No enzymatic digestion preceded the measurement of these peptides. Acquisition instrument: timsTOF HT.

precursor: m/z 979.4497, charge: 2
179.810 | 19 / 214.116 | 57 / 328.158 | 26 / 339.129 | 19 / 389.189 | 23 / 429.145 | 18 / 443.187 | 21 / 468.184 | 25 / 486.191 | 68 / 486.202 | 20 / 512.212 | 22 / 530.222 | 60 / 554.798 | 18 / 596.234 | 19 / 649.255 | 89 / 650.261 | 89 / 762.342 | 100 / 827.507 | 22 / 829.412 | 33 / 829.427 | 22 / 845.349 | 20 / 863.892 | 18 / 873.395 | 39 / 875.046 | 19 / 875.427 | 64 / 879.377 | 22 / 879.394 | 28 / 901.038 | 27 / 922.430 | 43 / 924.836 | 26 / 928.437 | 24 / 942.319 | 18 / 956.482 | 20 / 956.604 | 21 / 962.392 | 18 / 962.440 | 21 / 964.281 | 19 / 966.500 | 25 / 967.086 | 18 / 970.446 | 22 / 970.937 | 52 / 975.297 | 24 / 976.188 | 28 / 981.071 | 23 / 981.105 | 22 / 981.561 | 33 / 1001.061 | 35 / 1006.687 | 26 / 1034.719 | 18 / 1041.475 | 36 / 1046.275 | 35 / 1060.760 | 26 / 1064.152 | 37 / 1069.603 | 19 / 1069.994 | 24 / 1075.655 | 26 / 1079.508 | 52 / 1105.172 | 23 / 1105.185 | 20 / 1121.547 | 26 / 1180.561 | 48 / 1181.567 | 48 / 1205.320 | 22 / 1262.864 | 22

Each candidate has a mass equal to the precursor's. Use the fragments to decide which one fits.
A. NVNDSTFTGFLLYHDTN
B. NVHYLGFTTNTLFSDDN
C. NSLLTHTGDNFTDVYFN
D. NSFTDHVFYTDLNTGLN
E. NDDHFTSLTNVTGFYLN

Option A, NVNDSTFTGFLLYHDTN. The b and y ion matches total 12 for A, 2 for B, 2 for C, 1 for D and 1 for E.

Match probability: 99%
Interpreted peaks:
| m/z | ion |
|---|---|
| 486.191 | y4 |
| 649.255 | y5 |
| 762.342 | y6 |
| 875.427 | y7 |
| 1079.508 | y9 |
| 1180.561 | y10 |
| 922.430 | y16++ |
| 214.116 | b2 |
| 328.158 | b3 |
| 443.187 | b4 |
| 530.222 | b5 |
| 879.377 | b8 |
| 468.184 | y4-H2O |
| 863.892 | y15-H2O++ |
| 512.212 | b5-H2O |
| 970.446 | precursor-H2O++ |
| 970.937 | precursor-NH3++ |
| 1181.567 | y10 isotope |